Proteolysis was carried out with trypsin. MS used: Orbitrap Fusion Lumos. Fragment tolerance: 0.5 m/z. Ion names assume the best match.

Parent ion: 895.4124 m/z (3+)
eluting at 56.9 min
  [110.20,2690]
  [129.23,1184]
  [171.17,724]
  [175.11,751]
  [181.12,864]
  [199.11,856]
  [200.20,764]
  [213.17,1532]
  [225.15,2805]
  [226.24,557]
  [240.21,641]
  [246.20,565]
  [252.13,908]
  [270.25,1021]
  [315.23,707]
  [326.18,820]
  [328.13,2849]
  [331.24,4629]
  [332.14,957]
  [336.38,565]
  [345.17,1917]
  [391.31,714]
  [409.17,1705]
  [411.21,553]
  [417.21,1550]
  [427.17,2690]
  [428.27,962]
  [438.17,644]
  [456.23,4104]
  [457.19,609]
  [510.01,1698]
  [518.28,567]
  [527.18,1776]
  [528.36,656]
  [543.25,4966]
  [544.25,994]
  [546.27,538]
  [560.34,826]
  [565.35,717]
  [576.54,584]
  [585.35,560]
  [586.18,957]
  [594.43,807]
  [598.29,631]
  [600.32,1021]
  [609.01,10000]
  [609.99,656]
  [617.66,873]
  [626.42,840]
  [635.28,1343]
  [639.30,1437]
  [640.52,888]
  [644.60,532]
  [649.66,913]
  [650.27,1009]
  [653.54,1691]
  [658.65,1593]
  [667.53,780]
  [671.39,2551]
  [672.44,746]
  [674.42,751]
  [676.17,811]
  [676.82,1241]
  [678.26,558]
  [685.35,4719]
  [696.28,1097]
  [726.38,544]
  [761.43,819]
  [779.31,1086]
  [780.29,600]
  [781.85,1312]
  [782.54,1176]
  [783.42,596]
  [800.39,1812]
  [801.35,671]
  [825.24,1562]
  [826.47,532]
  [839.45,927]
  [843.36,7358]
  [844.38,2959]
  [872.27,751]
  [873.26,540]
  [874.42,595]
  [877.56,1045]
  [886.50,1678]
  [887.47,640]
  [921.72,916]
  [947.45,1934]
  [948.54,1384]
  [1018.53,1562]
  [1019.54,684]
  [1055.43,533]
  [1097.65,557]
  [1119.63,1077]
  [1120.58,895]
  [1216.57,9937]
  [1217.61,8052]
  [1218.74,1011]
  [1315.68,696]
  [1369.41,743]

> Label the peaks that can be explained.
y11++ (609.01); y11+ (1216.57); y11+ isotope (1217.61); b8+ (843.36); y5+ (543.25); b13++ (685.35); y3+ (331.24); b8+ isotope (844.38); b2+ (225.15); b4+ (427.17); y6+ (671.39); y8+ (947.45); y7+ (800.39); b4-H2O+ (409.17); y9++ (510.01); y12++ (658.65); y9+ (1018.53); b6+ (639.30); y8+ isotope (948.54); b7+ (696.28); y10+ (1119.63); y5+ isotope (544.25); b4+ isotope (428.27); b11++ (586.18); y17++ (921.72); y10+ isotope (1120.58); y10++ (560.34); b3+ (326.18); y1+ (175.11); y6+ isotope (672.44); b13+ (1369.41); y12+ (1315.68); y9+ isotope (1019.54); y7+ isotope (801.35); y6++ (336.38); b7-H2O+ (678.26); b10+ (1055.43)

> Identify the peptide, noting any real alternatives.
HSTTPDGM[Oxidation]PDDQAVPTAFEKPDVGR [99%]

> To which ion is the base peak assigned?
The annotation at m/z 609.01 is y11++, which stands for the last 11 residues (PTAFEKPDVGR), charge 2+.

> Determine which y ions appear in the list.
y1, y3, y5, y6, y7, y8, y9, y10, y11, y12 and y17.